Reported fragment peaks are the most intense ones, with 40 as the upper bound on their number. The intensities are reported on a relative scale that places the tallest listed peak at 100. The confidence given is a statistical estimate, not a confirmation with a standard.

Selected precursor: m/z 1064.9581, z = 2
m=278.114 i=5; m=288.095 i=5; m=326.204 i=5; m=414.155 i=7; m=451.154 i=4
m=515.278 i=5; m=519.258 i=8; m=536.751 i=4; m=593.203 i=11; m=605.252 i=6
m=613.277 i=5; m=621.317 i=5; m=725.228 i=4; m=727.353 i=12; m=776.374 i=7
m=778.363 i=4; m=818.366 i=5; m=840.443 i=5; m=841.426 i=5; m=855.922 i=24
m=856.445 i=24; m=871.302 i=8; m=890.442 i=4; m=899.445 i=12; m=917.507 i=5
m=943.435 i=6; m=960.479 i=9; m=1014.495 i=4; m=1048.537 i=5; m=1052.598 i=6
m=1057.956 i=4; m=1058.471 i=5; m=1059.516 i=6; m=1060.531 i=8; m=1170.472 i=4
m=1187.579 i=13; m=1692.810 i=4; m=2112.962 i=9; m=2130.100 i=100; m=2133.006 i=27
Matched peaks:
ion	m/z
y4	519.258
y9	1059.516
y10 +Q	1187.579
b4	593.203
b6 +YD	871.302
y8-17	943.435
ID: M[+15.9949]EW[+15.9949]NYDAQVNAQQWADK
ID confidence: possible, 40%
Observed mass: 2127.902 Da

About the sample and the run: Source organism: Mus musculus. Experimental condition: material: sperm from caudal epididymis; time: 8 weeks old; multiplexed genotypes: Tmem232 knockout and wild type. The sample was digested using trypsin. MS/MS acquired on timsTOF Pro. Processing: isotope clusters collapsed and converted to charge 1; other peaks left as measured.